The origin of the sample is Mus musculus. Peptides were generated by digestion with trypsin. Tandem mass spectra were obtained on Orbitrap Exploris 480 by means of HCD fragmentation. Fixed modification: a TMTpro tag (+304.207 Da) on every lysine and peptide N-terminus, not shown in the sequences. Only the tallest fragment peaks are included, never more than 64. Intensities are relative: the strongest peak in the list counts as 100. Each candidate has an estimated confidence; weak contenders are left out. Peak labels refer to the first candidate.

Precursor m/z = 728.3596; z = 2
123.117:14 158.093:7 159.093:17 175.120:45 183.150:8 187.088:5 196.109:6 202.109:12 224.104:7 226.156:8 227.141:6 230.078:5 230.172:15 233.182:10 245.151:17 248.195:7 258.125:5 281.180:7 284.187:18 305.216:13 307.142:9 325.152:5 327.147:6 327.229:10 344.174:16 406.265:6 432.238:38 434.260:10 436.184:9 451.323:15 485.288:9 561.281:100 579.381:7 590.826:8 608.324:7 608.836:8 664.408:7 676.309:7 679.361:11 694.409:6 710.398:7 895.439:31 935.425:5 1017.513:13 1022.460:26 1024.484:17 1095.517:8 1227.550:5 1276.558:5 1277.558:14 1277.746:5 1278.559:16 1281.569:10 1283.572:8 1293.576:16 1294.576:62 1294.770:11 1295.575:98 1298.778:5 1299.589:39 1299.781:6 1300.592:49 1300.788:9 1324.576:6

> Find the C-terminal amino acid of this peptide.
R, that is, arginine.

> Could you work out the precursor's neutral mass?
1454.705 Da [(m/z − 1.00728) × 2].

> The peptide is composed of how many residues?
The peptide is 10 residues long.

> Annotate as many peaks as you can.
175.120 = y(1) | 432.238 = y(3) | 561.281 = y(4) | 676.309 = y(5) | 935.425 = y(8) | 1022.460 = y(9) | 434.260 = b(1) | 608.324 = b(3) | 679.361 = b(4) | 895.439 = b(6) | 1024.484 = b(7) | 1095.517 = b(8) | 158.093 = y(1)-NH3 | 344.174 = y(2)-NH3 | 406.265 = a(1) | 159.093 = Imm-W | 305.216 = whole tag

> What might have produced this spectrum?
1. ESSATDEAWR	confident, 99%

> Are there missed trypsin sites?
No site was missed.

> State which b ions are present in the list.
b1, b3, b4, b6, b7 and b8.